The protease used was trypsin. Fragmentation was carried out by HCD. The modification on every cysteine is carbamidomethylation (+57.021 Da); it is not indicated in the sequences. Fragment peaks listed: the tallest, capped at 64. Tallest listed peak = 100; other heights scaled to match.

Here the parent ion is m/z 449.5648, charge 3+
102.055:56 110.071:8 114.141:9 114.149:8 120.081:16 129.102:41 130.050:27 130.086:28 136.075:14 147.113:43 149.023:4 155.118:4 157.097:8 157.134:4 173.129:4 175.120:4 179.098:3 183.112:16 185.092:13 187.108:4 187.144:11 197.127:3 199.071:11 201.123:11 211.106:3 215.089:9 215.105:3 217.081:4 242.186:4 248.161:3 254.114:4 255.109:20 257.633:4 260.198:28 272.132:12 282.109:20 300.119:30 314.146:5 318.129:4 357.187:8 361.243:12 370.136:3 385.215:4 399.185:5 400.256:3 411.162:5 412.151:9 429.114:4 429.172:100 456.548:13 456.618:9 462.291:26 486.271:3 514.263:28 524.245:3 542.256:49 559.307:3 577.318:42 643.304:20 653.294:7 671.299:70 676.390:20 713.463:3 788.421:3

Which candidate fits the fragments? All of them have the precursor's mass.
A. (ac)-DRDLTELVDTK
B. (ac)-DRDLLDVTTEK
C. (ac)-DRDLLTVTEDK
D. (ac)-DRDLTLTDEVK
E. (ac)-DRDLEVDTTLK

E, i.e. (ac)-DRDLEVDTTLK.

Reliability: secure
What each peak is: Imm-E at 102.055; y(1)-H2O at 129.102; a(1) at 130.050; y(1)-NH3 at 130.086; y(1) at 147.113; int DT-H2O at 199.071; b(3)^2 at 215.089; int DT at 217.081; y(2)-H2O at 242.186; y(2) at 260.198; int DTT-H2O at 300.119; b(2) at 314.146; int DTT at 318.129; y(3) at 361.243; b(3)-H2O at 411.162; b(3)-NH3 at 412.151; b(3) at 429.172; y(4) at 462.291; a(4) at 514.263; b(4)-H2O at 524.245; b(4) at 542.256; y(5)-H2O at 559.307; y(5) at 577.318; a(5) at 643.304; b(5)-H2O at 653.294; b(5) at 671.299; y(6) at 676.390